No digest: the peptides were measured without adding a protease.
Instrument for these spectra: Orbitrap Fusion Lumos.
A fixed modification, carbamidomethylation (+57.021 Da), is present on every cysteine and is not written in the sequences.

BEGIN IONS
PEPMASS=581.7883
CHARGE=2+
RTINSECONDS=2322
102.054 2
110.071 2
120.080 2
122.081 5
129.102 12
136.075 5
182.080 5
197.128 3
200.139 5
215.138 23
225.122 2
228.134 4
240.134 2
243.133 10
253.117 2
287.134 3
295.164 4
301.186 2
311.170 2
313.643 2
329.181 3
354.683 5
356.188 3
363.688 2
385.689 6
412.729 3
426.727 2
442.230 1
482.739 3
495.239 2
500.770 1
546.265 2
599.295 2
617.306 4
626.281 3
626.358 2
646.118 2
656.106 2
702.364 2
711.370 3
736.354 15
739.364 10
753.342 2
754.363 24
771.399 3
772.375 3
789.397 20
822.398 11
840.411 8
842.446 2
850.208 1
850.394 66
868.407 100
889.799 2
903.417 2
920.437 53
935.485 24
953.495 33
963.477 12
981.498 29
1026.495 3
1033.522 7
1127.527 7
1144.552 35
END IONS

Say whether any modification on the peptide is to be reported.
None.

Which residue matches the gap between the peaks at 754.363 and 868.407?
The spacing of 114.044 matches asparagine (N), whose residue mass is 114.043.

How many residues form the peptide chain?
It contains 9 residues.

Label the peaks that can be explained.
mz,ion
182.080,y1 +Y
295.164,y2 +I
546.265,y4 +HN
702.364,y5 +R
789.397,y6 +S
920.437,y7 +M
1033.522,y8 +L
243.133,b2 +EL
617.306,b5 +MSR
754.363,b6 +H
868.407,b7 +N
981.498,b8 +I
772.375,y6-NH3
903.417,y7-NH3
225.122,b2-H2O
599.295,b5-H2O
736.354,b6-H2O
850.394,b7-H2O
963.477,b8-H2O
482.739,b8-NH3^2+
102.054,a1
215.138,a2
840.411,a7
953.495,a8
200.139,int. NI-CO
228.134,int. NI
495.239,int. SRHN
110.071,imm. H
136.075,imm. Y

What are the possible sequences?
ELMSRHNIY (confidence 0.99)

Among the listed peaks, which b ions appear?
b2, b5, b6, b7 and b8.